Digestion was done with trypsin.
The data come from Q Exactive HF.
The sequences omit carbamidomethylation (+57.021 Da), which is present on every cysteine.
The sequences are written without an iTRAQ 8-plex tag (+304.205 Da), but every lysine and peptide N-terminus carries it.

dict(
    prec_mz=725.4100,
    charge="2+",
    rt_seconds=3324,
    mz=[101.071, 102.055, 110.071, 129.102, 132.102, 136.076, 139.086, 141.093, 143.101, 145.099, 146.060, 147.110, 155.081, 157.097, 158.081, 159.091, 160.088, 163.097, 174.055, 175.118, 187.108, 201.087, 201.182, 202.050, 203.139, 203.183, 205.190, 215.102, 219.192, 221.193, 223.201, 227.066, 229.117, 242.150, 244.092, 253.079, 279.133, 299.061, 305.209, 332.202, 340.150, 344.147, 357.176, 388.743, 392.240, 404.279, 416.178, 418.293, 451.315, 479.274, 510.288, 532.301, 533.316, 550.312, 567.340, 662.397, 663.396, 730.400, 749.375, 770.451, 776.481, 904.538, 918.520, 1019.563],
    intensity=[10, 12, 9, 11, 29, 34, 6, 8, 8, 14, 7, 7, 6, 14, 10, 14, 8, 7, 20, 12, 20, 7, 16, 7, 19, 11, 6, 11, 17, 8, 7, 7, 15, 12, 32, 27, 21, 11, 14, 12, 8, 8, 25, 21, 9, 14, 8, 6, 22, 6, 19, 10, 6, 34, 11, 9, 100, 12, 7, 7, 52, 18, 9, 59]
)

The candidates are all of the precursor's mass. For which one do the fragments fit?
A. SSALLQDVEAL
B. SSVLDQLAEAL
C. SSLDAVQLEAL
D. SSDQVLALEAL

SSALLQDVEAL, option A. How many b and y ions does each candidate match? 9 for A, 4 for B, 4 for C and 4 for D.

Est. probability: 0.99
Fragment matches: 663.396: b4, 1019.563: b7, 776.481: b5, 550.312: b3, 132.102: y1, 357.176: int LQD, 203.139: y2, 904.538: b6, 102.055: imm(E), 101.071: imm(Q), 532.301: b3-H2O, 392.240: b1, 344.147: int DVE, 479.274: b2